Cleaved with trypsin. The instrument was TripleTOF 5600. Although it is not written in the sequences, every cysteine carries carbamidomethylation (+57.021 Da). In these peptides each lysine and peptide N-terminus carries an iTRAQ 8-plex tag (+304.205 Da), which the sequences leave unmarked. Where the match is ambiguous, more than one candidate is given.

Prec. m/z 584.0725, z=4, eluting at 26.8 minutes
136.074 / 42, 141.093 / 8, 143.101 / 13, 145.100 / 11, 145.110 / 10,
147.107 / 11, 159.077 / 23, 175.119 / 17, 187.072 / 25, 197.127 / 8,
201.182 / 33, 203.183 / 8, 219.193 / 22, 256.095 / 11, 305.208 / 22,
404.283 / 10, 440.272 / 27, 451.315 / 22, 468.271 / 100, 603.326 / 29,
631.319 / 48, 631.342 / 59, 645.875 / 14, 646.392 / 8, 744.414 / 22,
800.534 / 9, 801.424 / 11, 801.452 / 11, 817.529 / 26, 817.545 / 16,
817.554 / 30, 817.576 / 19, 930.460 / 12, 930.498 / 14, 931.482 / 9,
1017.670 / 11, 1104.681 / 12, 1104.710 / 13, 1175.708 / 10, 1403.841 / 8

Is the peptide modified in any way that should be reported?
None.

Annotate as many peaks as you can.
175.119: y1 +R, 817.554: y4 +PLK, 1017.670: y6 +TV, 1104.710: y7 +S, 1403.841: y10 +IDA, 468.271: b1 +Y, 631.342: b2 +Y, 744.414: b3 +I, 801.452: b4 +G, 930.498: b5 +E, 800.534: y4-NH3, 440.272: a1, 159.077: int. AS, 187.072: int. GE, 197.127: int. VP, 136.074: immonium Y

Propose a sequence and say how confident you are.
1) YYIGEIDASTVPLKR, probability 0.99

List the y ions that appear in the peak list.
y1, y4, y6, y7 and y10.